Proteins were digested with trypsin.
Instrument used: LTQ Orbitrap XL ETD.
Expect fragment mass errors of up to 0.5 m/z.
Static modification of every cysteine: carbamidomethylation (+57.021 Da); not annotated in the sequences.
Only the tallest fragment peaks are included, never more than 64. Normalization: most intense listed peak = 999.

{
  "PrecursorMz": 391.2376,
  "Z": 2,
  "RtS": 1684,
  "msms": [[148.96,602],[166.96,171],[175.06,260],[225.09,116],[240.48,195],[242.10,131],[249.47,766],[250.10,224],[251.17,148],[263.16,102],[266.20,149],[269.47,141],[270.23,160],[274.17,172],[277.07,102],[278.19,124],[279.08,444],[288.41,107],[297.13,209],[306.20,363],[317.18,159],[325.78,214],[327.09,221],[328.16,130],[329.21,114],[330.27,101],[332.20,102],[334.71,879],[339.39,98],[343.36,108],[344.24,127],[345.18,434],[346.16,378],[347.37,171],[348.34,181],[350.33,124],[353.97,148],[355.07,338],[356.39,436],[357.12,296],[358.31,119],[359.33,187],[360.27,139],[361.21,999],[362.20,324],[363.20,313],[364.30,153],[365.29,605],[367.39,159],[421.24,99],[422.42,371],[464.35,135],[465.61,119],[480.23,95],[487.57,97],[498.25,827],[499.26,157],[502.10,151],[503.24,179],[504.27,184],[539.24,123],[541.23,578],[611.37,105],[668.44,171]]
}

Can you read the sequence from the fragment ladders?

A neutral mass of 780.461 Da follows from the precursor at m/z 391.2376 with charge 2+.

In the y series, reading runs from the C-terminus and begins at water plus a proton (19.018):
y1 175.06: +156.04 = R
y2 274.17: +99.11 = V
y3 361.21: +87.04 = S
y4 498.25: +137.04 = H
y5 611.37: +113.12 = L/I
y6 668.44: +57.07 = G
The last y ion falls 113.03 short of MH+, which corresponds to L/I

The peptide assignment is LGLHSVR, for which the calculated mass is 780.461 Da. The steps do not tell L from I, so the letters chosen there are not shown by the ladders.

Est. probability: 99%
Peaks accounted for: 175.06 y1 | 266.20 b3-H2O | 274.17 y2 | 306.20 y5^2+ | 334.71 y6^2+ | 361.21 y3 | 362.20 y3 isotope | 421.24 b4 | 498.25 y4 | 499.26 y4 isotope | 611.37 y5 | 668.44 y6